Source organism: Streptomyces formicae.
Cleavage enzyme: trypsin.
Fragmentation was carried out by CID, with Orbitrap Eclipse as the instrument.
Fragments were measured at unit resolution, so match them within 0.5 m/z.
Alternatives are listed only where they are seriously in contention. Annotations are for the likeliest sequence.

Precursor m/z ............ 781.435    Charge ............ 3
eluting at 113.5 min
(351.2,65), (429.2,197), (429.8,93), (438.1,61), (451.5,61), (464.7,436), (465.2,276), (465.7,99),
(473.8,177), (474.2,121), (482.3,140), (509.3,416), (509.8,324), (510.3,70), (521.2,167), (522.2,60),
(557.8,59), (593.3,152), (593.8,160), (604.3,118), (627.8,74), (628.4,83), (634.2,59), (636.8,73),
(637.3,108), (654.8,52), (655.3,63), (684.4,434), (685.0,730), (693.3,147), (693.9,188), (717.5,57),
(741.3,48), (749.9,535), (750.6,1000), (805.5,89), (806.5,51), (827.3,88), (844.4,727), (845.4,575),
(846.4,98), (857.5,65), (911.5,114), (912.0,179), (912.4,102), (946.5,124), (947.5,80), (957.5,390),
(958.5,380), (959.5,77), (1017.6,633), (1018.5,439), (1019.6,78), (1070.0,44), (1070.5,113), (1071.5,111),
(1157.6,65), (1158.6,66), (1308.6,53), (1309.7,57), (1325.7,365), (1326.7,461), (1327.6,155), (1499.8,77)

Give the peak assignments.
521.2 -> y4, 634.2 -> y5 +I, 844.4 -> y7 +PL, 957.5 -> y8 +I, 1070.5 -> y9 +L, 1157.6 -> y10 +S, 1325.7 -> y12 +PA, 604.3 -> b3 +(tmtpro)-LAD, 717.5 -> b4 +L, 946.5 -> b7 +GTA, 473.8 -> b7(2+), 1017.6 -> b8 +A, 509.3 -> b8(2+), 593.8 -> b10(2+) +PA, 637.3 -> b11(2+) +S, 693.3 -> b12(2+) +L, 749.9 -> b13(2+) +I, 912.0 -> b16(2+) +PLI, 827.3 -> y7-17, 1308.6 -> y12-17, 857.5 -> b6-18, 627.8 -> b11-18(2+), 684.4 -> b12-18(2+), 522.2 -> y4 13C, 947.5 -> b7 13C, 1018.5 -> b8 13C

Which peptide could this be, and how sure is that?
(tmtpro)-LADLGTAAPASLIPLISDNW (0.99)

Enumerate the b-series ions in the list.
b3, b4, b7, b8, b10, b11, b12, b13 and b16.

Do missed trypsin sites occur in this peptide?
None were missed.

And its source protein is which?
Altered inheritance of mitochondria protein 6 (KY5_0770c, A0A291Q2Q2), residues 190 to 209.